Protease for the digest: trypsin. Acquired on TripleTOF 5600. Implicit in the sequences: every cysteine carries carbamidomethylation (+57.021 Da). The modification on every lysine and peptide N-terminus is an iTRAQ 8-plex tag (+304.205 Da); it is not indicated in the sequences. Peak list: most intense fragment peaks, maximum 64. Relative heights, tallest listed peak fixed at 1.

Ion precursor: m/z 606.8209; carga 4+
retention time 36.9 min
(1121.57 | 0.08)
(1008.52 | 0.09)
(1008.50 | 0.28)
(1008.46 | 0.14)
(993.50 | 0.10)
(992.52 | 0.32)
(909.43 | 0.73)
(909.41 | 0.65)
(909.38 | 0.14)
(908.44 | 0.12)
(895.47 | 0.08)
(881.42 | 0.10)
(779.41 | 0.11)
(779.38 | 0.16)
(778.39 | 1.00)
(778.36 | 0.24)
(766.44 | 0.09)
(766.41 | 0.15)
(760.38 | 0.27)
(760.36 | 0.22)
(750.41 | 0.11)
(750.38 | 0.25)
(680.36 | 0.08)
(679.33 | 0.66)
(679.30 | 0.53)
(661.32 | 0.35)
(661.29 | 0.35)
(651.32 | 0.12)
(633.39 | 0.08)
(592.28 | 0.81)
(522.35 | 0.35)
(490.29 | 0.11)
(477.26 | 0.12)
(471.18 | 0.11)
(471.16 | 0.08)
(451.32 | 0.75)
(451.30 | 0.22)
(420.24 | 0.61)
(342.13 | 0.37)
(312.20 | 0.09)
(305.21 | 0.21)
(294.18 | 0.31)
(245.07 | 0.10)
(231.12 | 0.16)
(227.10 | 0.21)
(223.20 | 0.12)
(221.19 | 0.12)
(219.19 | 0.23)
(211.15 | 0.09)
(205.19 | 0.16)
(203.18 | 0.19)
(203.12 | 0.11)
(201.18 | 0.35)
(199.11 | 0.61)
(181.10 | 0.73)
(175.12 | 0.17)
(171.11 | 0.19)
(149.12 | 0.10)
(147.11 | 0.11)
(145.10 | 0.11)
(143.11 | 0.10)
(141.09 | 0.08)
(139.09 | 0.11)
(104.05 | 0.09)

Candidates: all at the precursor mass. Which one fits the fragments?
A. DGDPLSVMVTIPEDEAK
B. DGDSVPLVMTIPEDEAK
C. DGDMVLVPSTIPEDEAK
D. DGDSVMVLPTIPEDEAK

D, which is DGDSVMVLPTIPEDEAK. Series b and y, matched ions: 8 for A, 10 for B, 8 for C and 13 for D.

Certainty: secure
Peak assignments:
y1 451.32
y2 522.35
y4 766.41
y5 895.47
y6 992.52
b1 420.24
b2 477.26
b3 592.28
b4 679.33
b5 778.39
b6 909.43
b7 1008.50
b8 1121.57
y3-H2O 633.39
b4-H2O 661.32
b5-H2O 760.38
a4 651.32
internal PT-CO 171.11
internal PT-H2O 181.10
internal PT 199.11
internal LP 211.15
internal PE 227.10
internal ED 245.07
internal PED 342.13
immonium M 104.05